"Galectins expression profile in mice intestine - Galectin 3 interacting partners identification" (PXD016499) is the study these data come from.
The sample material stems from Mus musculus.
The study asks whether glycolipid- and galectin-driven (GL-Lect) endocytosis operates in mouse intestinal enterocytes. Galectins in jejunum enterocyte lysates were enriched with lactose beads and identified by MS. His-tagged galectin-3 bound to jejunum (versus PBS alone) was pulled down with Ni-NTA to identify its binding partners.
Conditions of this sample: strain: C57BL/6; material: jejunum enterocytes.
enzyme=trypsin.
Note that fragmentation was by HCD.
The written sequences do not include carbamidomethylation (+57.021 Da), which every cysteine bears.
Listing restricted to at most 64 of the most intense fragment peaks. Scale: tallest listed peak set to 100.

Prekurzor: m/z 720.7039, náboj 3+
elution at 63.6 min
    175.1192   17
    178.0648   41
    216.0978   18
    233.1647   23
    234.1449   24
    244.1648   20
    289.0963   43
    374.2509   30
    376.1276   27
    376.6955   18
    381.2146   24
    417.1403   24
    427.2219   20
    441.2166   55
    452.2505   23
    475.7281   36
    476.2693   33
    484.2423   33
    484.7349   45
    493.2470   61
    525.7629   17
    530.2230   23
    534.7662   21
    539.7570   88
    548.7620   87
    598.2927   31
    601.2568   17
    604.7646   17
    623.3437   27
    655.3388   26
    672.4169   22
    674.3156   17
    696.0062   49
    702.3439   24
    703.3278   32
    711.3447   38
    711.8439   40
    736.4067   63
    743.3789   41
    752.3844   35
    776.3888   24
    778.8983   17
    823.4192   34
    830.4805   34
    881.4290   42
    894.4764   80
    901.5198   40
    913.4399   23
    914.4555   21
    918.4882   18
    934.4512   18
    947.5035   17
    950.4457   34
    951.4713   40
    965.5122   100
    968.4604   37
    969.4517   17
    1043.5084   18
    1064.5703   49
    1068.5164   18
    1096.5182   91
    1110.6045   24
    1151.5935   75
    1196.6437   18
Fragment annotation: 736.41 [y6], 894.48 [y8], 965.51 [y9], 476.27 [b4], 623.34 [b5], 752.38 [b6], 376.70 [b6^2], 881.43 [b7], 441.22 [b7^2], 968.46 [b8], 484.73 [b8^2], 1096.52 [b9], 548.76 [b9^2], 598.29 [b10^2], 830.48 [y8-CH4SO], 901.52 [y9-CH4SO], 947.50 [y9-H2O], 950.45 [b8-H2O], 475.73 [b8-H2O^2], 539.76 [b9-H2O^2], 1068.52 [a9], 216.10 [int. SQ], 493.25 [int. M[Oxidation]FVV]
Possible identities:
  [Delta:H(2)C(2)]-RGHVFEESQVAGTPM[Oxidation]FVVK (confidence 0.60)